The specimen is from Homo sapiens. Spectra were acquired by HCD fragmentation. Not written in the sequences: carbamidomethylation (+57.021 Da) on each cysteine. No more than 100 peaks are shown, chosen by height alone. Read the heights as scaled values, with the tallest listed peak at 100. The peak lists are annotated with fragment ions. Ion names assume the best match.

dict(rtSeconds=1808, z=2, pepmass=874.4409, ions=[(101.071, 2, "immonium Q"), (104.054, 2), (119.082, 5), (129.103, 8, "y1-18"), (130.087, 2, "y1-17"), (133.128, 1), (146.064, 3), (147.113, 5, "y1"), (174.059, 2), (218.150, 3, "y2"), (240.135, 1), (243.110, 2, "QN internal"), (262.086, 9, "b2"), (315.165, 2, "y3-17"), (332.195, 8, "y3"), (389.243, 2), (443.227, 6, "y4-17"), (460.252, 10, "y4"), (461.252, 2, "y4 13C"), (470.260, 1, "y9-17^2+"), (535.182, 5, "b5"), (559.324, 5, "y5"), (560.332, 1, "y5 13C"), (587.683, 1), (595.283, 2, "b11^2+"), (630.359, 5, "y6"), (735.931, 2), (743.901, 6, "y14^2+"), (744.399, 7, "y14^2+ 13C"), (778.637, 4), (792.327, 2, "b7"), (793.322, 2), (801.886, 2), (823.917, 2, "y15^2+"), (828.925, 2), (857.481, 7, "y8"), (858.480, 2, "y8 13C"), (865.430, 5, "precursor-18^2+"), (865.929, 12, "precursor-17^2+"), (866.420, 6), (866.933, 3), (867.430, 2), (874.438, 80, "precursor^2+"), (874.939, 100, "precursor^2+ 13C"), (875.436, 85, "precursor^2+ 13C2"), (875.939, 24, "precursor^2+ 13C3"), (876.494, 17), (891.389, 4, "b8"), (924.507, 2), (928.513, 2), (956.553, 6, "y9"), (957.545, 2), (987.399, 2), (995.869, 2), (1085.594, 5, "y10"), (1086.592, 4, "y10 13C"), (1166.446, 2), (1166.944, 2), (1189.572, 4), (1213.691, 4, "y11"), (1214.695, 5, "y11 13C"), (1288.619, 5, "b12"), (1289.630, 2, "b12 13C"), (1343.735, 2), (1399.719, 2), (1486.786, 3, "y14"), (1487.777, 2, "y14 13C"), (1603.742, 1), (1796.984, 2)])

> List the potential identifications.
TCSGEKEVNLAVQNAK
Certainty: 98%

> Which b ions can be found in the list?
b2, b5, b7, b8, b11 and b12.

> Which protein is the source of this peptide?
4-trimethylaminobutyraldehyde dehydrogenase (ALDH9A1, P49189), residues 44 to 59.